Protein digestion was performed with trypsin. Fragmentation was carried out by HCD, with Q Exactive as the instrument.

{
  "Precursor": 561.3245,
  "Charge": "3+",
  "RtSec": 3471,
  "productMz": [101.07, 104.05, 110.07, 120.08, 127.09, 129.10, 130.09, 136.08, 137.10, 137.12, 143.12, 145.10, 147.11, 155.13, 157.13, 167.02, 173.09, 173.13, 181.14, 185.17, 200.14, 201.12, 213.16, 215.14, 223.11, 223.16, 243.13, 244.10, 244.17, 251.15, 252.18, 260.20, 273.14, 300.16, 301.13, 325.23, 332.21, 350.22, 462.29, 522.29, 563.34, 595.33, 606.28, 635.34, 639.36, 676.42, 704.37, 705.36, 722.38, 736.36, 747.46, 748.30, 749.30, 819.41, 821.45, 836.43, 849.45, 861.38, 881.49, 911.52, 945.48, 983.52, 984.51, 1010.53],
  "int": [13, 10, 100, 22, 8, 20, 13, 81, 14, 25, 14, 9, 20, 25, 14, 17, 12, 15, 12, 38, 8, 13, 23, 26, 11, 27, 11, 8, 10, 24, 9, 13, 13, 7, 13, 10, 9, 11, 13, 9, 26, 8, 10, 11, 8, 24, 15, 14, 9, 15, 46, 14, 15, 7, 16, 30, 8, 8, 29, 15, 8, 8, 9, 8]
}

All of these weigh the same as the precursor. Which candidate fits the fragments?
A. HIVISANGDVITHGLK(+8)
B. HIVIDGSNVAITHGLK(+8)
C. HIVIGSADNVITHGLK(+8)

The answer is B. Matched ions (b and y): 7 for A, 11 for B and 7 for C.

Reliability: 0.99
Assigned peaks:
m/z 110.07: imm(H)
m/z 137.12: y1-H2O
m/z 155.13: y1
m/z 223.16: a2
m/z 251.15: b2
m/z 325.23: y3
m/z 332.21: b3-H2O
m/z 350.22: b3
m/z 462.29: y4
m/z 563.34: y5
m/z 635.34: b6
m/z 676.42: y6
m/z 704.37: b7-H2O
m/z 722.38: b7
m/z 747.46: y7
m/z 819.41: b8-NH3
m/z 836.43: b8